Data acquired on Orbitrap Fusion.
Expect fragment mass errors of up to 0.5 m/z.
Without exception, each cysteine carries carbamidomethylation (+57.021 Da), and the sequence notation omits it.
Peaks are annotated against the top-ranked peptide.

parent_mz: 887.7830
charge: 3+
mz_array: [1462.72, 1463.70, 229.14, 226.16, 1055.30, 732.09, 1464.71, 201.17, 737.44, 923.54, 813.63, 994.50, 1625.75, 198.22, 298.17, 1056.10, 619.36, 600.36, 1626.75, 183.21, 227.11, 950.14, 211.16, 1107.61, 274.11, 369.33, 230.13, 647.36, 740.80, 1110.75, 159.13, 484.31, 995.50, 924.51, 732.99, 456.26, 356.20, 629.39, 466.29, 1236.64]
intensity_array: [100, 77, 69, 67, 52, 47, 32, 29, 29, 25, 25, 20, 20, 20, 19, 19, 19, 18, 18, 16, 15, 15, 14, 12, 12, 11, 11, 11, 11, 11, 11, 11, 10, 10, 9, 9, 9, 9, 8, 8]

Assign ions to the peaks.
y5 at 600.36, y6 at 737.44, y6^2 at 369.33, y7 at 923.54, y8 at 994.50, y9 at 1107.61, y10 at 1236.64, y11^3 at 456.26, y12 at 1462.72, y12^2 at 732.09, y13 at 1625.75, y13^2 at 813.63, y15^2 at 950.14, y17^2 at 1055.30, b2 at 229.14, b2-18 at 211.16, a2 at 201.17, W immonium at 159.13, y7 13C at 924.51, y8 13C at 995.50, y12 13C at 1463.70, y13 13C at 1626.75

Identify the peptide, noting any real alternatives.
VEVPQPLSWYPEELAWHTNLSR[+10.0083]
Certainty: 0.99

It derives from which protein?
RNA cytosine C(5)-methyltransferase NSUN2 (NSUN2, Q08J23), residues 112 to 133.

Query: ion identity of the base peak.
At m/z 1462.72: y12, corresponding to the last 12 residues (PEELAWHTNLSR), charge 1+.

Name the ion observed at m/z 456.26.
For m/z 456.26, the assignment is y11^3: the last 11 residues (EELAWHTNLSR), charge 3+.